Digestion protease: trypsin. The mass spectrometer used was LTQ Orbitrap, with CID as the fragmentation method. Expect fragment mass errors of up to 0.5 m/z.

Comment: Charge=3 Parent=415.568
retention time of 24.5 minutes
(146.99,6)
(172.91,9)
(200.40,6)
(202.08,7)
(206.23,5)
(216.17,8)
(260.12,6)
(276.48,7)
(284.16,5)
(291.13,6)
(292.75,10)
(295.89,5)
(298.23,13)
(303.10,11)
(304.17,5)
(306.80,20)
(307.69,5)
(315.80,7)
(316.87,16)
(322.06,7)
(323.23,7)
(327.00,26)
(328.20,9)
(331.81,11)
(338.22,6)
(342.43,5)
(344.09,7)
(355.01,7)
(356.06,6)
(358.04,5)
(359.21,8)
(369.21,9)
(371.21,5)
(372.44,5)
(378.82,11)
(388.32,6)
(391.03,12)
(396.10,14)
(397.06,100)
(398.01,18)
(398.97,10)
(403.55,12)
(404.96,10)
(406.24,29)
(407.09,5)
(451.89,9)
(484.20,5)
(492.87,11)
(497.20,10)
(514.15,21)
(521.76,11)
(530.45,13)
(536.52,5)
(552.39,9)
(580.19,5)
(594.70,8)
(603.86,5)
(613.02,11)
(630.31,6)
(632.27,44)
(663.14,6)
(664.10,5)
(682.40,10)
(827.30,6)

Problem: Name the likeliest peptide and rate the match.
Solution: IASANGVSVADLK
Confidence: 0.98

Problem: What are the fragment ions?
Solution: y1 = 146.99, y2 = 260.12, b7-H2O++ = 298.23, y6++ = 316.87, y9++ = 451.89, b6 = 514.15, y6 = 632.27

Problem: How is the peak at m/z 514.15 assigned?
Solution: Peak m/z 514.15 -> b6: the first 6 residues (IASANG), charge 1+.

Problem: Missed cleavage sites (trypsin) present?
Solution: No missed sites.

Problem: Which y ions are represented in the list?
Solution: y1, y2, y6 and y9.

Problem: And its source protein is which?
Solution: Peptidoglycan hydrolase (C8U37_109147, A0A2T5IKN3), residues 941 to 953.